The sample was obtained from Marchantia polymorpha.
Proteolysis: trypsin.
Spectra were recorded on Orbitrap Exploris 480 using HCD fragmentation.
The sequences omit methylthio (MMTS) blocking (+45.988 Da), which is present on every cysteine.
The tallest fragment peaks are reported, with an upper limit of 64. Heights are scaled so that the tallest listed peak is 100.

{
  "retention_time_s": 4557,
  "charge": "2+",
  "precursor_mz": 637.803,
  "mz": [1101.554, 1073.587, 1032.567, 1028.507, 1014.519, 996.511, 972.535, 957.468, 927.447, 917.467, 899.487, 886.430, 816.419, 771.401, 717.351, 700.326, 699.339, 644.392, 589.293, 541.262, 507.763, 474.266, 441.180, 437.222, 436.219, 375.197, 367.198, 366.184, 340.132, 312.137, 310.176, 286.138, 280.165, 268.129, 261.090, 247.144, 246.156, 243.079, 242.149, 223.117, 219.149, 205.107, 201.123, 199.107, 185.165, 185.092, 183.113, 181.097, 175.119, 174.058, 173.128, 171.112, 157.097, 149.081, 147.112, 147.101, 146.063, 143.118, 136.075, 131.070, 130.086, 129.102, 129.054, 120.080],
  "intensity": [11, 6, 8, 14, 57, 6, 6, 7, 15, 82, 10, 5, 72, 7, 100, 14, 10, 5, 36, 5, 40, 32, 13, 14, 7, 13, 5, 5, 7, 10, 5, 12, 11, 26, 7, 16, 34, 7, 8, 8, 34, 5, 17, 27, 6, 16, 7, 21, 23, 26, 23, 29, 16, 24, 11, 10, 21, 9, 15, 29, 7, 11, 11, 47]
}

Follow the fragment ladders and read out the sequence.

Converting the precursor at m/z 637.803 (2+) to neutral mass gives 1273.591 Da.

Reading the y ions from the C-terminus, with water plus a proton (19.018) as the start:
y1 175.119: +156.101 = R
y2 246.156: +71.037 = A
y3 375.197: +129.041 = E
y4 474.266: +99.069 = V
y5 589.293: +115.027 = D
y6 717.351: +128.058 = Q
y7 816.419: +99.068 = V
y8 917.467: +101.048 = T
y9 1014.519: +97.052 = P
y10 1101.554: +87.035 = S
Subtracting the last y ion from MH+: 173.04 = M with the terminal +42.01

Series: b; read from: N-terminus; start: a proton (1.007):
b1 174.058: +173.051 = M with the terminal +42.01
b2 261.090: +87.032 = S

The matched peptide reads (ac)-MSPTVQDVEAR and has a calculated mass of 1273.597 Da.

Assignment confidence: high, 99%
Fragment annotation:
* 175.119 = y1
* 246.156 = y2
* 375.197 = y3
* 474.266 = y4
* 589.293 = y5
* 717.351 = y6
* 816.419 = y7
* 917.467 = y8
* 1014.519 = y9
* 507.763 = y9^2
* 1101.554 = y10
* 174.058 = b1
* 261.090 = b2
* 699.339 = y6-18
* 700.326 = y6-17
* 996.511 = y9-18
* 243.079 = b2-18
* 340.132 = b3-18
* 441.180 = b4-18
* 146.063 = a1
* 157.097 = int. SP-28
* 171.112 = int. PT-28
* 173.128 = int. TV-28
* 181.097 = int. PT-18
* 183.113 = int. TV-18
* 185.092 = int. SP
* 199.107 = int. PT
* 201.123 = int. TV
* 268.129 = int. SPT-18
* 286.138 = int. SPT
* 541.262 = int. PTVQD